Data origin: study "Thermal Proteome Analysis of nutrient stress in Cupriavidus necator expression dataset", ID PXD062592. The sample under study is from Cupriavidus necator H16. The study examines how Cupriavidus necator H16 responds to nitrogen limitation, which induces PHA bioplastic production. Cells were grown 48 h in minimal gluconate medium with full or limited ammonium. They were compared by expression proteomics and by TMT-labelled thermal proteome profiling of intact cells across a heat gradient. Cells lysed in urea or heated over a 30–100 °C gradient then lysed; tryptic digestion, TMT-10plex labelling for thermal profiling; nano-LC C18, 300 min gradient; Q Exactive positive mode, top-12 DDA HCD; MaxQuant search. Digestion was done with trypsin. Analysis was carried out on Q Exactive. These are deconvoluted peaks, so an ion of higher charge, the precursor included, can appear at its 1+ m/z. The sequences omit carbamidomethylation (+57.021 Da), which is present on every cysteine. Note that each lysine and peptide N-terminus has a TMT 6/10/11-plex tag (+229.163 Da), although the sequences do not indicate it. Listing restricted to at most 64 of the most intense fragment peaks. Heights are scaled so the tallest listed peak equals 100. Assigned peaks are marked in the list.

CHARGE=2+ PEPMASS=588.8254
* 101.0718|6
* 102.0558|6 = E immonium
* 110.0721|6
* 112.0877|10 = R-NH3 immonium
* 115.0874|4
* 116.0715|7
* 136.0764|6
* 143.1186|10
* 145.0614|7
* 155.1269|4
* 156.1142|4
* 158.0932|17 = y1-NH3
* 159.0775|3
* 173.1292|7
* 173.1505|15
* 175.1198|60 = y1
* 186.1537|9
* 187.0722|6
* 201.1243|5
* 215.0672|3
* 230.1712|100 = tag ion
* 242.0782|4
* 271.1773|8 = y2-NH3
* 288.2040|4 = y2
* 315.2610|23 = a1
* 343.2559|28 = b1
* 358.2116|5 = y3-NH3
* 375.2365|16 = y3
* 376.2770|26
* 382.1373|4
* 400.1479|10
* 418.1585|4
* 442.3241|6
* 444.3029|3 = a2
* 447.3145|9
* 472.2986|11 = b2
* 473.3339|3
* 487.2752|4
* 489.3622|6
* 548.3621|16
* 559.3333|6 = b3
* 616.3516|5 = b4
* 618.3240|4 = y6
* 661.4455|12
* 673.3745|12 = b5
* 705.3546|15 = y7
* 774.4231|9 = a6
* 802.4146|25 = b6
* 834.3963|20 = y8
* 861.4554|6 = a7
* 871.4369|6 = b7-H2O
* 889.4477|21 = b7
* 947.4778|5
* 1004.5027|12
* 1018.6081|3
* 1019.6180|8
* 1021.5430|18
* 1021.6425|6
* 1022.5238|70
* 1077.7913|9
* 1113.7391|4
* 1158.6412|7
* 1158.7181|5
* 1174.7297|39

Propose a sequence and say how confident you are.
IESGGESLR
ID confidence: 99%